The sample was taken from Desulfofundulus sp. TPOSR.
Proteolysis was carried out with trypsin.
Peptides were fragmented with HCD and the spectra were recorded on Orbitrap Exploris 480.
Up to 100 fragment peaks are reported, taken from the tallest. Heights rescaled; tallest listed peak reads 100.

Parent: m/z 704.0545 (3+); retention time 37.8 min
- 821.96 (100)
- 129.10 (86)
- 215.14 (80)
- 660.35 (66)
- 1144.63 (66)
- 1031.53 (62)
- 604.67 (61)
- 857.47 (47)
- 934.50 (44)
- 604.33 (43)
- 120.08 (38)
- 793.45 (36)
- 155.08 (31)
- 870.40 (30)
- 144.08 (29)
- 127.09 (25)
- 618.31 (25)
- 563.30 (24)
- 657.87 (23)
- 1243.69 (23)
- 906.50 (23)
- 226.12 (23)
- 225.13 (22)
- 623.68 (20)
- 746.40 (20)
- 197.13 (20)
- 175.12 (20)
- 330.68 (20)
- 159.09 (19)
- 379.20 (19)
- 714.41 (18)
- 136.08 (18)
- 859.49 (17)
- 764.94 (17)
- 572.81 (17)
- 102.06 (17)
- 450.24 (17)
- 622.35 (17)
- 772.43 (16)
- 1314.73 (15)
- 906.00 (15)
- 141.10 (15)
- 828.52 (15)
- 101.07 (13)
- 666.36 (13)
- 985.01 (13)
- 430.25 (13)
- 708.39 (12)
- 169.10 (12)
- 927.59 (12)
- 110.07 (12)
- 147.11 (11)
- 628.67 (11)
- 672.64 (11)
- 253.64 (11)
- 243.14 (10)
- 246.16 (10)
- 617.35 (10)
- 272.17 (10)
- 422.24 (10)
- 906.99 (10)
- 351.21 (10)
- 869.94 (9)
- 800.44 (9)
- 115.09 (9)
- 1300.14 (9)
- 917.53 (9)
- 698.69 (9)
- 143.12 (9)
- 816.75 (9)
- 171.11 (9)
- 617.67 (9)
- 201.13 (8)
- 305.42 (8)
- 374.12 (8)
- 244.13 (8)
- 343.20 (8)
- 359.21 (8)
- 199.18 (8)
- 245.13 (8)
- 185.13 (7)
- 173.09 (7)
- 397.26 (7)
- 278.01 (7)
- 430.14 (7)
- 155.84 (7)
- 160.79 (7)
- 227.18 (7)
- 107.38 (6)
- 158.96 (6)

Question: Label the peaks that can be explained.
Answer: 175.12 [y1 +R] | 359.21 [y3 +SP] | 618.31 [y5 +QM] | 746.40 [y6 +K] | 859.49 [y7 +L] | 430.25 [y7++] | 1031.53 [y9 +GD] | 1144.63 [y10 +I] | 572.81 [y10++] | 1243.69 [y11 +V] | 622.35 [y11++] | 1314.73 [y12 +A] | 657.87 [y12++] | 714.41 [y13++ +L] | 764.94 [y14++ +T] | 793.45 [y15++ +G] | 821.96 [y16++ +G] | 857.47 [y17++ +A] | 906.00 [y18++ +P] | 934.50 [y19++ +G] | 243.14 [b2 +EL] | 225.13 [b2-H2O] | 379.20 [b4-H2O] | 450.24 [b5-H2O] | 102.06 [a1] | 215.14 [a2] | 272.17 [a3] | 127.09 [int GP-CO] | 141.10 [int PA-CO] | 143.12 [int LG-CO] | 155.08 [int GP] | 169.10 [int PA] | 171.11 [int LG] | 185.13 [int LA] | 226.12 [int GPA] | 343.20 [int GTLA] | 101.07 [Imm-Q] | 906.50 [y18++ M+1]

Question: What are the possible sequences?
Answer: ELGPAGGTLAVIGDLKQMSPR, high, 99%

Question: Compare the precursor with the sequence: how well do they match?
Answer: Calc. m/z 704.0490, error +7.8 ppm.

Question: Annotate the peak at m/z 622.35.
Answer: The ion y11++ accounts for m/z 622.35: the last 11 residues (VIGDLKQMSPR), charge 2+.

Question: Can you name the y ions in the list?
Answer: y1, y3, y5, y6, y7, y9, y10, y11, y12, y13, y14, y15, y16, y17, y18 and y19.

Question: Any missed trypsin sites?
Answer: 1, namely after K16.